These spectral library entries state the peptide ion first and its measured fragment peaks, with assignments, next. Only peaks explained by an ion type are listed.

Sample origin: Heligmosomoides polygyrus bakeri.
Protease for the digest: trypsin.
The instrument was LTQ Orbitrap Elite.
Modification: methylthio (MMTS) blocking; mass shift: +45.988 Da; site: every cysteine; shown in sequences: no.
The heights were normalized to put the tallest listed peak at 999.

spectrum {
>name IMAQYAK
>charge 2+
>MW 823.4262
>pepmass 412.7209
MZ & relative abundance & Ion \\
104.052 & 48 & imm. M \\
217.137 & 821 & a(2) \\
245.132 & 117 & b(2) \\
331.147 & 152 & internal MAQ \\
356.178 & 28 & y(6)++ \\
363.169 & 202 & internal AQY \\
381.214 & 301 & y(3) \\
434.204 & 77 & internal AQYA \\
492.245 & 63 & y(4)-NH3 \\
494.205 & 53 & internal MAQY \\
509.273 & 94 & y(4) \\
580.310 & 999 & y(5) \\
711.351 & 958 & y(6) \\
}
Confidence: highly likely